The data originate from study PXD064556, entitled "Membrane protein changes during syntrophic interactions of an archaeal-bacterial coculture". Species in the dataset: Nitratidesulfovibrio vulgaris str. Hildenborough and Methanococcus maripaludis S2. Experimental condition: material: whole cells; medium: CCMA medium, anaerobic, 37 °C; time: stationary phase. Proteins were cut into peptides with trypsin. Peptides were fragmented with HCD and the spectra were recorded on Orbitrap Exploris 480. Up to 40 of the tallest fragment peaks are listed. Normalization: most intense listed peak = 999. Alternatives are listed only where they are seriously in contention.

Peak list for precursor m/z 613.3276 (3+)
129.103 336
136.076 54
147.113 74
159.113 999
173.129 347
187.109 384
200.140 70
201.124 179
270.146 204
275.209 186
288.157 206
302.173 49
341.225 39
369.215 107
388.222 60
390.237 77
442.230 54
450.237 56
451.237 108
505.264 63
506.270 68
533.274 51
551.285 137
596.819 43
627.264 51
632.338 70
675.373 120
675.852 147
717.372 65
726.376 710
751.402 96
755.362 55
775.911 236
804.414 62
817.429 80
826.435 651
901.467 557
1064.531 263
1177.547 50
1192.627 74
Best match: SVTVTSAKYPEGIDDKK, 0.99
Modified residues: none
Matched intensity: 93%
Bond coverage: 14 of 16
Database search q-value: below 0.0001
Taxon: Methanococcus maripaludis
Order not fixed by the main ion series: S1-V2, G12-I13
Peak assignments: 147.113: y1 | 275.209: y2 | 390.237: y3 | 505.264: y4 | 675.373: y6 | 804.414: y7 | 901.467: y8 | 451.237: y8^2 | 1064.531: y9 | 1192.627: y10 | 596.819: y10^2 | 632.338: y11^2 | 675.852: y12^2 | 726.376: y13^2 | 775.911: y14^2 | 826.435: y15^2 | 187.109: b2 | 288.157: b3 | 129.103: y1-H2O | 442.230: y8-H2O^2 | 717.372: y13-H2O^2 | 817.429: y15-H2O^2 | 270.146: b3-H2O | 369.215: b4-H2O | 159.113: a2 | 173.129: internal VT-CO | 200.140: internal AK | 201.124: internal VT | 302.173: internal TVT | 388.222: internal TSAK | 450.237: internal SAKY | 627.264: internal PEGIDD | 136.076: immonium Y